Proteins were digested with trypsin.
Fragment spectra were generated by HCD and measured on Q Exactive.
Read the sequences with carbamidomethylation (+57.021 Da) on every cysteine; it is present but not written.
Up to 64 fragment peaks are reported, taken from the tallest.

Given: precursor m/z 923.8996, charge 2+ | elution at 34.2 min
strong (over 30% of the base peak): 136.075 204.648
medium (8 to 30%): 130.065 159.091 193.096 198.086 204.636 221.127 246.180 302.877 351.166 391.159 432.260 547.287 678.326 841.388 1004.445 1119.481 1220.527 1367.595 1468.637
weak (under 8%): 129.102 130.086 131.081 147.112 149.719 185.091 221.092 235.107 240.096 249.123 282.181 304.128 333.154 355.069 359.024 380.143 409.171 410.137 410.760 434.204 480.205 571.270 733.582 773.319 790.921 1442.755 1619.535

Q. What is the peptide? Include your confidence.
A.
#1 ASGYTFTDYYMN(+0.98)WVK (0.99)

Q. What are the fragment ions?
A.
129.10,y1-H2O
130.09,y1-NH3
131.08,a2
136.08,imm. Y
147.11,y1
159.09,imm. W
193.10,internal GY-CO
198.09,b3-H2O
221.09,internal GY
221.13,internal TF-CO
246.18,y2
249.12,internal TF
380.14,internal TDY
409.17,internal SGYT
410.14,internal YMN(+0.98)
432.26,y3
480.21,b5
547.29,y4
678.33,y5
841.39,y6
1004.45,y7
1119.48,y8
1220.53,y9
1367.60,y10
1468.64,y11

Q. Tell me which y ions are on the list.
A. y1, y2, y3, y4, y5, y6, y7, y8, y9, y10 and y11.

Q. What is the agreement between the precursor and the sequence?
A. The deviation from the calculated m/z of 923.9033 is -4.0 ppm.

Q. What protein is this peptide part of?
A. Ig heavy chain V region AC38 205.12 (P06330), residues 24 to 38; it is shared, with other genes numbering 3.